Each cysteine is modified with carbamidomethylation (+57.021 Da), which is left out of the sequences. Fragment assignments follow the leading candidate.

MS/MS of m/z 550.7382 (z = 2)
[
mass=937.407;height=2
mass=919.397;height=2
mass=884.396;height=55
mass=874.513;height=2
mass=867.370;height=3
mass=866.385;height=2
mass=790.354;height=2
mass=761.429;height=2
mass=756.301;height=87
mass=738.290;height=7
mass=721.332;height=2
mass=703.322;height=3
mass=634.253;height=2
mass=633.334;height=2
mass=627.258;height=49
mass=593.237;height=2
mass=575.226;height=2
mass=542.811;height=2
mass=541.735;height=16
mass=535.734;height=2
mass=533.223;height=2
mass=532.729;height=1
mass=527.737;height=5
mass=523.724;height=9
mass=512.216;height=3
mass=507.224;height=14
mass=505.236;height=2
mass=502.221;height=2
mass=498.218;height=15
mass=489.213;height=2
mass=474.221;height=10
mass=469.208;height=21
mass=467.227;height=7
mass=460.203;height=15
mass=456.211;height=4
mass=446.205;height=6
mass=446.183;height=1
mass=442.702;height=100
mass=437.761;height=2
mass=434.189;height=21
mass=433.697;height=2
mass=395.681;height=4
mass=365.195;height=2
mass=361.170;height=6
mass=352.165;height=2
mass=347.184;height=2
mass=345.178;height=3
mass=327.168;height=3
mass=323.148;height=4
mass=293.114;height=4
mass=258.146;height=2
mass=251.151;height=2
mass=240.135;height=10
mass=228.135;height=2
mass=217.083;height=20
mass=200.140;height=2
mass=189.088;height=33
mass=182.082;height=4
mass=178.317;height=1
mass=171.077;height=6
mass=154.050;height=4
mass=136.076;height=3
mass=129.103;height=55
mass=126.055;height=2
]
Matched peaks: 442.702 -> y6 2+ | 756.301 -> y5 | 884.396 -> y6 | 627.258 -> y4 | 189.088 -> a2 | 434.189 -> y6-NH3 2+ | 217.083 -> b2 | 541.735 -> precursor-H2O 2+ | 460.203 -> b7 2+ | 498.218 -> y7-H2O 2+ | 507.224 -> y7 2+ | 474.221 -> b4 | 240.135 -> int. EK-H2O | 738.290 -> y5-H2O | 467.227 -> y3 | 456.211 -> b4-H2O | 395.681 -> b6 2+ | 182.082 -> y1 | 293.114 -> y2-H2O | 136.076 -> imm(Y) | 345.178 -> b3 | 867.370 -> y6-NH3 | 327.168 -> b3-H2O | 790.354 -> b6 | 919.397 -> b7 | 433.697 -> y6-H2O 2+ | 575.226 -> int. ECRE | 258.146 -> int. EK | 866.385 -> y6-H2O | 634.253 -> b5 | 446.183 -> int. ECR
Best hit: SEKECREY
Certainty: 99%
Precursor mass error: +1.3 ppm
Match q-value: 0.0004
Protein: Protein AMBP (AMBP, P02760)
Location: 329-336
Observed mass: 1099.462 Da
Stretches of unproven order: none

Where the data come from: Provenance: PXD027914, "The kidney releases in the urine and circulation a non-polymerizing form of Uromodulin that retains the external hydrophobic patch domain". The sample material stems from Homo sapiens. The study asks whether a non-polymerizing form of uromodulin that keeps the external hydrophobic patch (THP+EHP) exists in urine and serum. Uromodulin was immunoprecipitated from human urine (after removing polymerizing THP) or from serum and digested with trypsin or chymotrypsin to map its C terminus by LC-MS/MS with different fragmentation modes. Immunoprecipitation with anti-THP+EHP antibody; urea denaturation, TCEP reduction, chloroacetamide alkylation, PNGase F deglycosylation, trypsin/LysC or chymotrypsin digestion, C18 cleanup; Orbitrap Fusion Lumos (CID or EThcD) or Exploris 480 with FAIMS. Sample details: method: Orbitrap Fusion Lumos, chymotrypsin digest, EThcD. Cleaved with chymotrypsin. Which fragmentation method? HCD.